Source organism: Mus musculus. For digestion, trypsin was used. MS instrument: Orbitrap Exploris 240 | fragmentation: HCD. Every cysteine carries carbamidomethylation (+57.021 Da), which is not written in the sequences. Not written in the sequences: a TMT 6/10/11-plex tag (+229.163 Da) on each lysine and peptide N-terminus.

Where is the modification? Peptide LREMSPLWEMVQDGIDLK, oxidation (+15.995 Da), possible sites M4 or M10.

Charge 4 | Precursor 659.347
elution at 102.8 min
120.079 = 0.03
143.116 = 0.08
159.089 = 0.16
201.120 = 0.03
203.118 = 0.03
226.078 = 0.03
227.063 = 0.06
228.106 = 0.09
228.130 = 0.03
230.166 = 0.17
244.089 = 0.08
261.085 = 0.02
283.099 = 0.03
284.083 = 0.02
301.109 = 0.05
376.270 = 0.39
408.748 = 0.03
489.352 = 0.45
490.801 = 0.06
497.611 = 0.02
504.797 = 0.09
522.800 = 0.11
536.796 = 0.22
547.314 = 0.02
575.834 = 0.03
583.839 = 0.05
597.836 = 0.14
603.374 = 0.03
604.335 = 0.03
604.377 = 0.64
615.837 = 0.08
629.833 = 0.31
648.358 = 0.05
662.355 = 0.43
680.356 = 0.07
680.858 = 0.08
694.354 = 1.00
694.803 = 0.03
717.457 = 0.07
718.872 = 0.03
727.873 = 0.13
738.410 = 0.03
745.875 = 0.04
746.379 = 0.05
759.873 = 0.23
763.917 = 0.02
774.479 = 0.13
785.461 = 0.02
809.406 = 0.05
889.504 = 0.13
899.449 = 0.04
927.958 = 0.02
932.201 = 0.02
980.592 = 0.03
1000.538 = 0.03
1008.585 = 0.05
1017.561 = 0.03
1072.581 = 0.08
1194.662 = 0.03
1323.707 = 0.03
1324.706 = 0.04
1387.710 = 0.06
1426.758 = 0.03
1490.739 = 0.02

The modification is located at M4, i.e. LREM[Oxidation]SPLWEMVQDGIDLK. A fit to b7^2 at 536.796, b8^2 at 629.833 and b9^2 at 694.354 is obtained with M4 and not with M10.

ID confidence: 99%
Assignments:
mz,ion
159.09,immonium W
228.13,int VQ
230.17,intact tag
244.09,int QD
261.09,int EM
301.11,int QDG
376.27,y1
489.35,y2
536.80,b7^2
604.38,y3
629.83,b8^2
694.35,b9^2
717.46,y4
759.87,b10^2
774.48,y5
809.41,b11^2
889.50,y6
1000.54,y7-NH3
1008.59,b7-CH4SO
1017.56,y7
1072.58,b7
1194.66,b8-CH4SO
1323.71,b9-CH4SO
1324.71,b9-CH4SO+i
1387.71,b9